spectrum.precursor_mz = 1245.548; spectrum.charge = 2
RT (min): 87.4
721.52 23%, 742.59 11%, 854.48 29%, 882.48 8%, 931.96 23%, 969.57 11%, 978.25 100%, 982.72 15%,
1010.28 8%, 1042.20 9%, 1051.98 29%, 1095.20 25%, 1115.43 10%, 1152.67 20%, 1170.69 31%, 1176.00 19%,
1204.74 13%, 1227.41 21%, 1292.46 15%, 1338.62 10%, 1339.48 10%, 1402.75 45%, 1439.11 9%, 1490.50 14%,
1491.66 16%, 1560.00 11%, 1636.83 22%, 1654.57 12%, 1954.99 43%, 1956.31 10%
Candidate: DWSFPYEYSYGLQGGM[+15.9949]AFLDK (prob. 90%)
PTMs: oxidation on M16
Chemical formula: C117H156N24O35S
Monoisotopic mass: 2489.0886 Da
Bonds covered: 7 of 20
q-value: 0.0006
Protein: Atlastin-3 (ATL3, Q6DD88)
Peak labels: y8 854.48, y9 982.72, y11 1152.67, y13 1402.75, y17 1954.99, y17^2+ 978.25, y18^2+ 1051.98, y19^2+ 1095.20, b10 1338.62, b13 1636.83, b10 isotope 1339.48

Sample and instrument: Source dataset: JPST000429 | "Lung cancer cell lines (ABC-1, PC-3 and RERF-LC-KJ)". Sample species: Homo sapiens. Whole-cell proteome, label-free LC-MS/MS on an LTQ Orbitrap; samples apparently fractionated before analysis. Recorded for this sample: strain: PC-3; material: cells; health: lung adenocarcinoma. The proteins underwent trypsin digestion. Recorded with CID fragmentation (instrument: LTQ Orbitrap). Fragment m/z values are accurate only to about 0.5.